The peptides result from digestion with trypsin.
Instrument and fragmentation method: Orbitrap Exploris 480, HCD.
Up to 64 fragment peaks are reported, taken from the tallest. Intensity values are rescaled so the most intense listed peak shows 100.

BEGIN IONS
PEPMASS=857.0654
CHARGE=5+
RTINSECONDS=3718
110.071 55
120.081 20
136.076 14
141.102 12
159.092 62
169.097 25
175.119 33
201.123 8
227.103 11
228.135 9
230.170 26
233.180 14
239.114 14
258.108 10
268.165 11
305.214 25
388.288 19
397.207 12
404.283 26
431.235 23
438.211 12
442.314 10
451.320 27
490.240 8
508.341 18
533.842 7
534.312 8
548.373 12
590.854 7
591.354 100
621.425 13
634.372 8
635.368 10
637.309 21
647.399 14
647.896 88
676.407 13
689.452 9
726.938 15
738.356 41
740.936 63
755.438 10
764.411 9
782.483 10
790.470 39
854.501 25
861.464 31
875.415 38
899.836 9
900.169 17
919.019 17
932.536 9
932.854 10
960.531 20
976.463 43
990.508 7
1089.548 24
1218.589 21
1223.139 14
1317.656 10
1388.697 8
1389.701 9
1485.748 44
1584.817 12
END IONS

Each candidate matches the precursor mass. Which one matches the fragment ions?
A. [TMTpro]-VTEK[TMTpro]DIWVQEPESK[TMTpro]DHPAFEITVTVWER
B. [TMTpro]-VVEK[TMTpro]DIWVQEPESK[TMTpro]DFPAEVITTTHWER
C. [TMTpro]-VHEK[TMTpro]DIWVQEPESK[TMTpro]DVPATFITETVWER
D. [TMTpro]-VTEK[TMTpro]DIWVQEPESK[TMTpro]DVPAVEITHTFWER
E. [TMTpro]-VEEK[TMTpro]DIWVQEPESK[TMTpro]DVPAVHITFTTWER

It's D: [TMTpro]-VTEK[TMTpro]DIWVQEPESK[TMTpro]DVPAVEITHTFWER.

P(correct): 99%
Marked peaks:
- b5++, 591.354
- b6++, 647.896
- b7++, 740.936
- imm(W), 159.092
- imm(H), 110.071
- y12+, 1485.748
- y7+, 976.463
- y5+, 738.356
- b8++, 790.470
- y6+, 875.415
- y1+, 175.119
- int PESK[TMTpro]D, 861.464
- b1+, 404.283
- int PA, 169.097
- b9++, 854.501
- intact tag, 305.214
- y8+, 1089.548
- y4+, 637.309
- y9+, 1218.589
- int PESK[TMTpro]DV, 960.531
- imm(F), 120.081
- b10++, 919.019
- b15+++ isotope, 900.169
- y18++, 1223.139
- int TH, 239.114
- int PA-CO, 141.102
- y6++, 438.211
- int PAVE, 397.207
- y13+, 1584.817
- int VPA, 268.165
- int EP, 227.103
- b16+++, 932.854
- int SK[TMTpro]D, 635.368
- int QE, 258.108
- y10+, 1317.656
- int VQ, 228.135
- b15+++, 899.836
- int ESK[TMTpro]D, 764.411
- y11+ isotope, 1389.701
- y3+, 490.240
- b3+, 634.372
- y11+, 1388.697
- b4++, 533.842